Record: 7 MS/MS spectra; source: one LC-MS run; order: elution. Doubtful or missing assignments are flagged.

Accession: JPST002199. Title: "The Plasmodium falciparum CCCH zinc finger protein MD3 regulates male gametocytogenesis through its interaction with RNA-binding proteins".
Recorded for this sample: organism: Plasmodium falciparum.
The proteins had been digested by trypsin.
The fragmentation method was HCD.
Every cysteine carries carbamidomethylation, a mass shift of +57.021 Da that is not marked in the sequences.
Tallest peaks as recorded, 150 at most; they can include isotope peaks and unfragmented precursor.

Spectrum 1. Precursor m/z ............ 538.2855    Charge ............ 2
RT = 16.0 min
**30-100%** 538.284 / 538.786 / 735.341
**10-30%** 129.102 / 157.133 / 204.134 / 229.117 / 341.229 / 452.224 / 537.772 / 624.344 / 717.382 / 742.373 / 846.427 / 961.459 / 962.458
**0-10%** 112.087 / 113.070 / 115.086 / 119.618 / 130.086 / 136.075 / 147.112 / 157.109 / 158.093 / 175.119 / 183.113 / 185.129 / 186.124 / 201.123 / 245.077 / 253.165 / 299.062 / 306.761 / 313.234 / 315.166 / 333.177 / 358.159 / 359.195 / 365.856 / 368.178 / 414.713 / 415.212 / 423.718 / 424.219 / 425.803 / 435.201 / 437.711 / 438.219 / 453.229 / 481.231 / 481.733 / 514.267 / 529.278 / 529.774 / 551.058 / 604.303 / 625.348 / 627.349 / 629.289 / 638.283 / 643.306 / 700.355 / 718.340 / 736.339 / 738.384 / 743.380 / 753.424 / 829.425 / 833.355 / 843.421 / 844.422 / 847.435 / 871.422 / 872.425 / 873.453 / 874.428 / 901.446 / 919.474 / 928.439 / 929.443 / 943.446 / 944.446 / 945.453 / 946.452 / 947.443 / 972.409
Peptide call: ALRPADNYR
Match confidence: high
Ions assigned: y1 +R (175.119); y3 +NY (452.224); y5 +AD (638.283); y6 +P (735.341); y6++ (368.178); b2 +AL (185.129); b3 +R (341.229); b6 +PAD (624.344); b7 +N (738.384); b8 +Y (901.446); y1-H2O (157.109); y1-NH3 (158.093); y3-NH3 (435.201); y7-NH3 (874.428); y7-NH3++ (437.711); a2 (157.133); a3 (313.234); a8 (873.453); p-H2O++ (529.278); p++ (538.284); Imm-R-NH3 (112.087); Imm-Y (136.075); y3 13C (453.229); p++ 13C (538.786); b6 13C (625.348); y6 13C (736.339)

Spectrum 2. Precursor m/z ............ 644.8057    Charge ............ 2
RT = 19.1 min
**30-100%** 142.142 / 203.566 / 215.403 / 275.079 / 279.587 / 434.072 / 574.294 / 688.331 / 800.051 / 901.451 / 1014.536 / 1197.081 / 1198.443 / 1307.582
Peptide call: CNINVNPSNTR
Match confidence: fairly high
Ions assigned: y5 (574.294); y6 +N (688.331); y8 +NV (901.451); y9 +I (1014.536); b2 +CN (275.079)

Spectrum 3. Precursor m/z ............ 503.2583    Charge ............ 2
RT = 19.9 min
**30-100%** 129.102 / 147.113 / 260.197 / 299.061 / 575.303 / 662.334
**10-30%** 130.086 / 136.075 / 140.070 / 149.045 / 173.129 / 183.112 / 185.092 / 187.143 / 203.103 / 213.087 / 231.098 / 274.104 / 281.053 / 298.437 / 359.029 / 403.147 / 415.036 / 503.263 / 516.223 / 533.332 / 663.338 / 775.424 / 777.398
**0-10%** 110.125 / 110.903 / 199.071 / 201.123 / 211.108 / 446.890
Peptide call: ETLSGEEIK
Match confidence: high
Ions assigned: y1 +K (147.113); y2 +I (260.197); y5 +GEE (575.303); y6 +S (662.334); y7 +L (775.424); b2 +ET (231.098); y1-H2O (129.102); y1-NH3 (130.086); b2-H2O (213.087); a2 (203.103); p++ (503.263); int(LS-CO) (173.129); int(LS-H2O) (183.112); int(LS) (201.123); int(SGE) (274.104); int(SGEE) (403.147); y6 13C (663.338)

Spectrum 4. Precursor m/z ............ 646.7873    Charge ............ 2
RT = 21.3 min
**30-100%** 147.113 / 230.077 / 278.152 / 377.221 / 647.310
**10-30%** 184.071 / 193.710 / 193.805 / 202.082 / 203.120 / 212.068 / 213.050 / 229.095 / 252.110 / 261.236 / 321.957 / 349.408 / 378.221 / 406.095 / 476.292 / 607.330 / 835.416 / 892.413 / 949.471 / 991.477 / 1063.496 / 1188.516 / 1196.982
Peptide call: NDNNNNMVVMK
Match confidence: high
Ions assigned: y1 +K (147.113); y2 +M (278.152); y3 +V (377.221); y4 +V (476.292); y5 +M (607.330); y7 +NN (835.416); y8 +N (949.471); y9 +N (1063.496); b2 +ND (230.077); b2-H2O (212.068); b2-NH3 (213.050); a2 (202.082); int(NN) (229.095); y3 13C (378.221)

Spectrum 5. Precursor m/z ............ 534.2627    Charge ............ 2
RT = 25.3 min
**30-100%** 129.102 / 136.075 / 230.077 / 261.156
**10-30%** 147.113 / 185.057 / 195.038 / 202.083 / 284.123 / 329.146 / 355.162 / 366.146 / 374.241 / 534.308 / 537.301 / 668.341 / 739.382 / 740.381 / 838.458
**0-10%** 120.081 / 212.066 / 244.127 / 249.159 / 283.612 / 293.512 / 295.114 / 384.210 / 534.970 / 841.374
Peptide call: DNVAMYINK
Match confidence: high
Ions assigned: y1 +K (147.113); y2 +N (261.156); y3 +I (374.241); y4 +Y (537.301); y5 +M (668.341); y6 +A (739.382); y7 +V (838.458); b2 +DN (230.077); b3 +V (329.146); y1-H2O (129.102); y2-NH3 (244.127); b2-H2O (212.066); a2 (202.083); int(MY) (295.114); int(AMY) (366.146); Imm-Y (136.075); y6 13C (740.381)

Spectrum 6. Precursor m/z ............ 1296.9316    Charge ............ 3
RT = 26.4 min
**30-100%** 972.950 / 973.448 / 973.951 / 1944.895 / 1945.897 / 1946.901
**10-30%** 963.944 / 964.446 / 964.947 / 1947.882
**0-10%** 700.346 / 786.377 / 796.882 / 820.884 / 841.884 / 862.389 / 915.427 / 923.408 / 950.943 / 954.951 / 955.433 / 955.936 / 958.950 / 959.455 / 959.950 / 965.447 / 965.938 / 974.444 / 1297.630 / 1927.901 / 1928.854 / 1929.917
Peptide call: SLSACNKRVGM(+15.99)YLEGFDPFNQSTFNNVMEQNFK
Match confidence: low
Ions assigned: b16++ (915.427); b17 +D (1944.895); b17++ (972.950); y14-H2O++ (841.884); b17-NH3 (1927.901); b17-H2O++ (963.944); b17-H2O++ 13C (964.446); b17-H2O++ 13C2 (964.947); b17-H2O++ 13C3 (965.447); b17++ 13C (973.448); b17++ 13C2 (973.951); b17 13C (1945.897); b17 13C2 (1946.901)

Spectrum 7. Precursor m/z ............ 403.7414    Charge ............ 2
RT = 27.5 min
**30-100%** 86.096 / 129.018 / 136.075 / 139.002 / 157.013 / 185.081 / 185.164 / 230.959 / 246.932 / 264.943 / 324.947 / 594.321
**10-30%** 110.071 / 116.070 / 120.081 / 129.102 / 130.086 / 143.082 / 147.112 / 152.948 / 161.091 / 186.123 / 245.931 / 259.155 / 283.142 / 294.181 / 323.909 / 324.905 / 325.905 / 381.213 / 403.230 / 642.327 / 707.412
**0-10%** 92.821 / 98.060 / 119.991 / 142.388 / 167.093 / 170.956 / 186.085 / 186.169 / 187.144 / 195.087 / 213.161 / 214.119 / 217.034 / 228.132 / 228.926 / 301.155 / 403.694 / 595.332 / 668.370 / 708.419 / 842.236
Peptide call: VINVSFK
Match confidence: fairly high
Ions assigned: y1 +K (147.112); y2 +F (294.181); y3 +S (381.213); y5 +NV (594.321); y6 +I (707.412); b2 +VI (213.161); y1-H2O (129.102); y1-NH3 (130.086); a2 (185.164); Imm-L/I (86.096); Imm-F (120.081); a2 13C (186.169); y6 13C (708.419)